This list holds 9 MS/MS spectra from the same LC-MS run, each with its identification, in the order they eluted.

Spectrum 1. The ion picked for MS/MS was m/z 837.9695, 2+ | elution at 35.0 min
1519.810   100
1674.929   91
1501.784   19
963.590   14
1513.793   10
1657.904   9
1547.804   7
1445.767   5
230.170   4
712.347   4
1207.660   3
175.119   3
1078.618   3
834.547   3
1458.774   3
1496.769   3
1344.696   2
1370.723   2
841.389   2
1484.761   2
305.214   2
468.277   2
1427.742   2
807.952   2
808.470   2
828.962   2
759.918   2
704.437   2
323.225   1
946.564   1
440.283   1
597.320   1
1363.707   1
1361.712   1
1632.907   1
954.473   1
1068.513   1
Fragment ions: y1 at 175.119; intact tag at 305.214; a1 at 440.283; b1 at 468.277; b2 at 597.320; y3-NH3 at 704.437; b3 at 712.347; precursor-H2O²⁺ at 828.962; y4 at 834.547; b4 at 841.389; y5-NH3 at 946.564; b5 at 954.473; y5 at 963.590; b6 at 1068.513; y6 at 1078.618; y7 at 1207.660; precursor at 1674.929
Possible peptides:
- [TMTpro]-YEDEINK[TMTpro]R 90%
Modifications: a TMTpro tag on the N-terminus and a TMTpro tag on K7
Bond coverage: 7 of 7

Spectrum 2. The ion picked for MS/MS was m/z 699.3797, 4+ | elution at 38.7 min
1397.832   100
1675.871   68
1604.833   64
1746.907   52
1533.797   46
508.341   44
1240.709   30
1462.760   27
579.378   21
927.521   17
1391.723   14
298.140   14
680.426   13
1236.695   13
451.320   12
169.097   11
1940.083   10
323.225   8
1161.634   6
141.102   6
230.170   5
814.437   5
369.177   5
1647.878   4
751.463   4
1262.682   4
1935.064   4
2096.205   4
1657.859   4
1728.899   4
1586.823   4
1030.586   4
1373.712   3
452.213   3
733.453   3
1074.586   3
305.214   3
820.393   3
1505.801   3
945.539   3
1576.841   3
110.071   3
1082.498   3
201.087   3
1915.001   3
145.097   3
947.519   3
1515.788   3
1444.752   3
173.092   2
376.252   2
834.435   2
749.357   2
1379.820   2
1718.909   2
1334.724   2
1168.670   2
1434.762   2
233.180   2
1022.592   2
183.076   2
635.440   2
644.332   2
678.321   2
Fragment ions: H immonium at 110.071; internal AP-CO at 141.102; internal AT-CO at 145.097; internal AP at 169.097; internal AT at 173.092; internal EA-H2O at 183.076; internal EA at 201.087; internal PAE at 298.140; intact tag at 305.214; internal APAE at 369.177; y1 at 451.320; y2 at 508.341; y3 at 579.378; b3 at 644.332; y4 at 680.426; y5-H2O at 733.453; y5 at 751.463; b5 at 814.437; b6 at 927.521; y8-H2O at 1030.586; b8 at 1161.634; b9 at 1262.682; b10-H2O at 1373.712; b10 at 1391.723; a11 at 1434.762; b11-H2O at 1444.752; b11 at 1462.760; a12 at 1505.801; b12-H2O at 1515.788; b12 at 1533.797; a13 at 1576.841; b13-H2O at 1586.823; b13 at 1604.833; a14 at 1647.878; b14-H2O at 1657.859; b14 at 1675.871; a15 at 1718.909; b15-H2O at 1728.899; b15 at 1746.907; b17 at 1915.001
Possible peptides:
- [TMTpro]-HSDVALPHTEAAAAAPAEATAGK[TMTpro] 99%
Modifications: a TMTpro tag on the N-terminus and a TMTpro tag on K23
Bond coverage: 17 of 22
From protein: Regulating synaptic membrane exocytosis protein 1 (Rims1, Q9JIR4)

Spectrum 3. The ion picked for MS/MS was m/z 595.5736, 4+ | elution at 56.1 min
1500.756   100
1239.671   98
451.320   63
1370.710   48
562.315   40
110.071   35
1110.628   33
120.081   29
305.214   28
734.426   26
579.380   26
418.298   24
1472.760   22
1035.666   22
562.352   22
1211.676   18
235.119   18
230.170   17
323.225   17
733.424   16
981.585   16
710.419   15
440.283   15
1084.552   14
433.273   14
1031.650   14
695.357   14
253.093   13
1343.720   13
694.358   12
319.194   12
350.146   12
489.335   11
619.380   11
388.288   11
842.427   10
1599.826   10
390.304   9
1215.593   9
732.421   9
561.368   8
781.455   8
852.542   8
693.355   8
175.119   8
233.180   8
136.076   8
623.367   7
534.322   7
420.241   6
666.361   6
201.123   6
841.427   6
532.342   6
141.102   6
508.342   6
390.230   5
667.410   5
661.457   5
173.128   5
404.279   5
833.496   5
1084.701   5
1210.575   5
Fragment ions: intact tag at 305.214; b1 at 420.241; y1 at 451.320; y2-H2O at 561.368; y2-NH3 at 562.352; y2 at 579.380; y3 at 710.419; y4 at 781.455; b2 at 852.542; b3 at 981.585; b4 at 1110.628; a5 at 1211.676; b5 at 1239.671; b6 at 1370.710
Possible peptides:
- [TMTpro]-DK[TMTpro]EEEMEVAMQK[TMTpro] 99%
Modifications: a TMTpro tag on the N-terminus, a TMTpro tag on K2 and a TMTpro tag on K12
Bond coverage: 10 of 11
From protein: Serine/threonine-protein kinase MRCK beta (Cdc42bpb, Q7TT49)

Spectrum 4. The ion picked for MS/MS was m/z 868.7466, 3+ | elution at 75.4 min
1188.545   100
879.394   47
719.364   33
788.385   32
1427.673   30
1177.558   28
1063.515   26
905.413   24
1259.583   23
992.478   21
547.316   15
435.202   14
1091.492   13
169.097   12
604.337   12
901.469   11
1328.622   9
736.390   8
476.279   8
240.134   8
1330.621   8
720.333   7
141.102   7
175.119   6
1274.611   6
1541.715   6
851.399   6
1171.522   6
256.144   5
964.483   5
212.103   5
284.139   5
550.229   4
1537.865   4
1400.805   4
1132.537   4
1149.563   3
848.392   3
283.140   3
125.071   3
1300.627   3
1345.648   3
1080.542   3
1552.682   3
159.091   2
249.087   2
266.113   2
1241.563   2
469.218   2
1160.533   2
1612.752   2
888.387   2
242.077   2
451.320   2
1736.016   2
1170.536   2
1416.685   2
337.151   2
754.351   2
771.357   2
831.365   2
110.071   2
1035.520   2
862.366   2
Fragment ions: internal PA-CO at 141.102; W immonium at 159.091; internal PA at 169.097; y1 at 175.119; internal NP at 212.103; internal PAA at 240.134; internal PW-CO at 256.144; internal ANP at 283.140; internal PW at 284.139; y3 at 435.202; internal PWGQ at 469.218; b2 at 476.279; b3 at 547.316; y4 at 550.229; b4 at 604.337; b5 at 719.364; y6 at 720.333; y14²⁺ at 771.357; y7-NH3 at 831.365; y7 at 848.392; a6 at 851.399; b6-NH3 at 862.366; b6 at 879.394; y8-NH3 at 888.387; y8 at 905.413; a7 at 964.483; b7 at 992.478; a8 at 1035.520; b8 at 1063.515; y9 at 1091.492; a9 at 1149.563; b9-NH3 at 1160.533; y10-H2O at 1170.536; y10-NH3 at 1171.522; b9 at 1177.558; y10 at 1188.545; y11-H2O at 1241.563; y11 at 1259.583; b10 at 1274.611; b11-NH3 at 1328.622; y12 at 1330.621; b11 at 1345.648; b12 at 1416.685; y13 at 1427.673; y14 at 1541.715; y15 at 1612.752
Possible peptides:
- [TMTpro]-GNAGDC[Carbamidomethyl]LANPAAPWGQGIDMER 99%
Modifications: a TMTpro tag on the N-terminus and carbamidomethylation on C6
Bond coverage: 18 of 21
From protein: Glutamate receptor 4 (Gria4, P19493)

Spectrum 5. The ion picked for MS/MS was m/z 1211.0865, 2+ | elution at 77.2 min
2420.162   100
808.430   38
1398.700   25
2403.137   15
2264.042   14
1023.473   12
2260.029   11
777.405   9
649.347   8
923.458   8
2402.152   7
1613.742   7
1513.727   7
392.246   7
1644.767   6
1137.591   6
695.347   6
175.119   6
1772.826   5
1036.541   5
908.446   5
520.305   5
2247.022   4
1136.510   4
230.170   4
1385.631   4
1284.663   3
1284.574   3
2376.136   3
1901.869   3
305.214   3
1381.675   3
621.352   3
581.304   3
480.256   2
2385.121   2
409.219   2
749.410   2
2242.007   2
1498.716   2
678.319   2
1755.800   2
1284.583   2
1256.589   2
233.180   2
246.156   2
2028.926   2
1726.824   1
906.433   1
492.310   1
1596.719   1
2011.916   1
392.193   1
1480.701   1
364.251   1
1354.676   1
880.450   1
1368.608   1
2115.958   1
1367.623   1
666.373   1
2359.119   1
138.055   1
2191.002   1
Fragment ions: y1 at 175.119; y2 at 246.156; intact tag at 305.214; a1 at 364.251; y3-NH3 at 392.193; b1 at 392.246; y3 at 409.219; y4 at 480.256; a2 at 492.310; b2 at 520.305; y5 at 581.304; a3 at 621.352; b3 at 649.347; y6-NH3 at 678.319; y6 at 695.347; a4 at 749.410; b4 at 777.405; y7 at 808.430; a5 at 880.450; y8-NH3 at 906.433; b5 at 908.446; y8 at 923.458; b6 at 1023.473; y9 at 1036.541; y10 at 1137.591; a8 at 1256.589; b8 at 1284.583; y11 at 1284.663; b9-H2O at 1367.623; b9-NH3 at 1368.608; y12-NH3 at 1381.675; b9 at 1385.631; y12 at 1398.700; b10-H2O at 1480.701; b10 at 1498.716; y13 at 1513.727; b11-NH3 at 1596.719; b11 at 1613.742; y14 at 1644.767; b12 at 1726.824; y15-NH3 at 1755.800; y15 at 1772.826; y16 at 1901.869; y17-H2O at 2011.916
Possible peptides:
- [TMTpro]-SQEQMDNFTLDINTAYAR 99%
Modifications: a TMTpro tag on the N-terminus
Bond coverage: 17 of 17
From protein: MICOS complex subunit Mic60 (Immt, Q3KR86)

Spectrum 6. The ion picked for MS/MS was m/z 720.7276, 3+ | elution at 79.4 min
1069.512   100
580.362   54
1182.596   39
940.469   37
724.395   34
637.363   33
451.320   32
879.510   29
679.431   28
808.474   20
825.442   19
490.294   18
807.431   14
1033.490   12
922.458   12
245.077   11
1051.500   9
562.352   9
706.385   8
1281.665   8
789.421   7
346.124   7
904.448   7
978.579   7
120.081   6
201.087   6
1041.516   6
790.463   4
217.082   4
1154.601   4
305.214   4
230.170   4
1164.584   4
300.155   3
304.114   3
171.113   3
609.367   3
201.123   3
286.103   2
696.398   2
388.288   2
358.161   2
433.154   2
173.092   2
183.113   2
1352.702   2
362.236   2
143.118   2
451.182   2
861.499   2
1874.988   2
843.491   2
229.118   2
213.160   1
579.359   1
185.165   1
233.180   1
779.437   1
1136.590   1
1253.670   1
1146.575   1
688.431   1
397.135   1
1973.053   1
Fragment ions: F immonium at 120.081; internal VA-CO at 143.118; internal VA at 171.113; internal AE-CO at 173.092; internal LV-CO at 185.165; internal AE at 201.087; internal EV-CO at 201.123; internal LV at 213.160; internal TD at 217.082; internal EV at 229.118; internal DE at 245.077; internal STD-H2O at 286.103; internal VAE at 300.155; internal STD at 304.114; intact tag at 305.214; internal TDE at 346.124; internal DEL at 358.161; b1 at 362.236; internal STDE at 433.154; internal FSTD at 451.182; y1 at 451.320; b2 at 490.294; y2-H2O at 562.352; y2 at 580.362; a3 at 609.367; b3 at 637.363; y3 at 679.431; a4 at 696.398; b4-H2O at 706.385; b4 at 724.395; y4-H2O at 790.463; b5-H2O at 807.431; y4 at 808.474; b5 at 825.442; y5-H2O at 861.499; y5 at 879.510; b6-H2O at 922.458; b6 at 940.469; y6 at 978.579; a7 at 1041.516; b7-H2O at 1051.500; b7 at 1069.512; a8 at 1154.601; b8-H2O at 1164.584; b8 at 1182.596; a9 at 1253.670; b9 at 1281.665; b10 at 1352.702
Possible peptides:
- [TMTpro]-GQFSTDELVAEVEK[TMTpro] 99%
Modifications: a TMTpro tag on the N-terminus and a TMTpro tag on K14
Bond coverage: 13 of 13
From protein: Clathrin heavy chain 1 (Cltc, P11442)

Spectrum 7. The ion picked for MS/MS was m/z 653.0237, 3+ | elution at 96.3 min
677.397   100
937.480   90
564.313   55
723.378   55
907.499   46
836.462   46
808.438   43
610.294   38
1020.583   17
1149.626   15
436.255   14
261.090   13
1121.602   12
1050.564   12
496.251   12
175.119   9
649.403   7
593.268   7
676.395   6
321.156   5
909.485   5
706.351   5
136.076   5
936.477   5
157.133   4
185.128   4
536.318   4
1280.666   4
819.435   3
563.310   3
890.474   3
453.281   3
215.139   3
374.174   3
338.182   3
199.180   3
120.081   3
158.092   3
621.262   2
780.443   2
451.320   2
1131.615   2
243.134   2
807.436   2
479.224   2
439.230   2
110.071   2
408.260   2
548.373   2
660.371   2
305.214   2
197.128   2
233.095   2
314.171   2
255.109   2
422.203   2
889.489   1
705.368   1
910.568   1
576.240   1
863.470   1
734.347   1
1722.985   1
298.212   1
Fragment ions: Y immonium at 136.076; internal LA-CO at 157.133; y1-NH3 at 158.092; y1 at 175.119; internal LA at 185.128; internal EL-CO at 215.139; internal ME-CO at 233.095; internal EL at 243.134; internal ME at 261.090; internal LAI at 298.212; intact tag at 305.214; internal ELA at 314.171; y2-NH3 at 321.156; y2 at 338.182; internal LME at 374.174; a1 at 408.260; y3-NH3 at 422.203; b1 at 436.255; y3 at 439.230; y4-NH3 at 479.224; y4 at 496.251; a2 at 536.318; b2 at 564.313; y5-NH3 at 593.268; y5 at 610.294; a3 at 649.403; b3-NH3 at 660.371; b3 at 677.397; y6-H2O at 705.368; y6-NH3 at 706.351; y6 at 723.378; a4 at 780.443; b4 at 808.438; y7-NH3 at 819.435; y7 at 836.462; y8-H2O at 889.489; y8-NH3 at 890.474; y8 at 907.499; a5 at 909.485; b5 at 937.480; y9 at 1020.583; b6 at 1050.564; b7 at 1121.602; y10-H2O at 1131.615; y10 at 1149.626; y11 at 1280.666
Possible peptides:
- [TMTpro]-MQLMELAILNGTYR 99%
Modifications: a TMTpro tag on the N-terminus
Bond coverage: 13 of 13

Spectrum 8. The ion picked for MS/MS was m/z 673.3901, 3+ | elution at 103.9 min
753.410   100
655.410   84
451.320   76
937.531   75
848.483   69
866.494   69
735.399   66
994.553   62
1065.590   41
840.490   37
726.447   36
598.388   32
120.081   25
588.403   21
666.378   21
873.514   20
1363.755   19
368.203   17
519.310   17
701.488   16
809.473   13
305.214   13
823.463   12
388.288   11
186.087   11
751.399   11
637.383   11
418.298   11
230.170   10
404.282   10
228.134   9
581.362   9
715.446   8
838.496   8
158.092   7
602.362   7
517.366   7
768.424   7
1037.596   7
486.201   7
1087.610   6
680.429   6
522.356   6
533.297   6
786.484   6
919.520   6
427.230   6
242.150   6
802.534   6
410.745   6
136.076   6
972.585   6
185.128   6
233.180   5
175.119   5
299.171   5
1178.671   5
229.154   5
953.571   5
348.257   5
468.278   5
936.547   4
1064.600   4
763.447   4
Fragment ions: F immonium at 120.081; internal NA-CO at 158.092; internal LA at 185.128; internal NA at 186.087; internal LN at 228.134; internal LAG at 242.150; internal ALN at 299.171; intact tag at 305.214; b1 at 404.282; y1 at 451.320; b2 at 519.310; y2-NH3 at 581.362; y2 at 598.388; y3 at 655.410; b3 at 666.378; y4 at 726.447; b4-H2O at 735.399; b4 at 753.410; y5-NH3 at 823.463; a5 at 838.496; y5 at 840.490; b5-H2O at 848.483; b5 at 866.494; b6-H2O at 919.520; y6-NH3 at 936.547; b6 at 937.531; y6 at 953.571; b7 at 994.553; a8 at 1037.596; y8-NH3 at 1064.600; b8 at 1065.590; b9 at 1178.671; b11 at 1363.755
Possible peptides:
- [TMTpro]-VDFSLAGALNAGFK[TMTpro] 99%
Modifications: a TMTpro tag on the N-terminus and a TMTpro tag on K14
Bond coverage: 13 of 13
From protein: Glial fibrillary acidic protein (Gfap, P47819)
Probably mixed in: [TMTpro]-LVALTQDVSAISNLIR/3 at m/z 673.07, with y1 at 175.119; b2 at 517.366; b3 at 588.403; y5 at 602.362; b4 at 701.488; y6 at 715.446; y7 at 786.484; b5 at 802.534; y8 at 873.514; y9 at 972.585; y10 at 1087.610

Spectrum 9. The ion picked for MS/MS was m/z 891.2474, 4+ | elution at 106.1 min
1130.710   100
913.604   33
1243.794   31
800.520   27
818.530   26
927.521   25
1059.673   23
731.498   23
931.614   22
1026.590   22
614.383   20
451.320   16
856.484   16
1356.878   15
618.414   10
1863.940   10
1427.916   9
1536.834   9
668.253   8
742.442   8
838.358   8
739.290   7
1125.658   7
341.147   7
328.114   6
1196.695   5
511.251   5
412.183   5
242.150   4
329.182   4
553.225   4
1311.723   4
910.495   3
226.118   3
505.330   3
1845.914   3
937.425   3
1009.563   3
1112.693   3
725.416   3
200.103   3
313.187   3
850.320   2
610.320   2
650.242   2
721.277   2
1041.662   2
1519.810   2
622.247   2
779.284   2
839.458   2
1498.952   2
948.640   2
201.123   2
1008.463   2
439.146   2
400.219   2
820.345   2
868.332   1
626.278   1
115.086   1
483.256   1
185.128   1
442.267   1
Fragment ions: internal AL at 185.128; internal QA at 200.103; internal LS at 201.123; internal PQ at 226.118; internal LQ at 242.150; internal LQA at 313.187; internal PDD at 328.114; internal SLQ at 329.182; internal DPQ at 341.147; internal SLQA at 400.219; internal PQDA at 412.183; internal LSLQ at 442.267; y1 at 451.320; b2 at 505.330; internal PQDAV at 511.251; internal PDDPQ at 553.225; internal PQDAVV at 610.320; y2 at 614.383; b3 at 618.414; internal PDDPQD at 668.253; y3-NH3 at 725.416; b4 at 731.498; y3 at 742.442; b5-H2O at 800.520; b5 at 818.530; y4-NH3 at 839.458; y4 at 856.484; y5-NH3 at 910.495; b6-H2O at 913.604; y5 at 927.521; b6 at 931.614; y6-NH3 at 1009.563; y6 at 1026.590; b7-H2O at 1041.662; b7 at 1059.673; b8-H2O at 1112.693; y7 at 1125.658; b8 at 1130.710; y8 at 1196.695; b9 at 1243.794; y9 at 1311.723; b10 at 1356.878; b11 at 1427.916; b12 at 1498.952; y11-NH3 at 1519.810; y11 at 1536.834; y14-H2O at 1845.914; y14 at 1863.940
Possible peptides:
- [TMTpro]-TVLLSLQALLAAAEPDDPQDAVVANQYK[TMTpro] 99%
Modifications: a TMTpro tag on the N-terminus and a TMTpro tag on K28
Bond coverage: 22 of 27
From protein: Ubiquitin-conjugating enzyme E2 K (Ube2k, A0A8I6A356)

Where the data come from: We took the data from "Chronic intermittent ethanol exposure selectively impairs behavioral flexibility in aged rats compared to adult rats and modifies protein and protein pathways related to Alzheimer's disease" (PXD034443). The sample was prepared from Rattus norvegicus. Recorded for this sample: material: hippocampus; time: young adult (8 weeks old at start); tmt mix: ethanol gavage and water gavage rats; fraction: 18. Digestion of the proteins employed trypsin. MS/MS acquired on Q Exactive HF.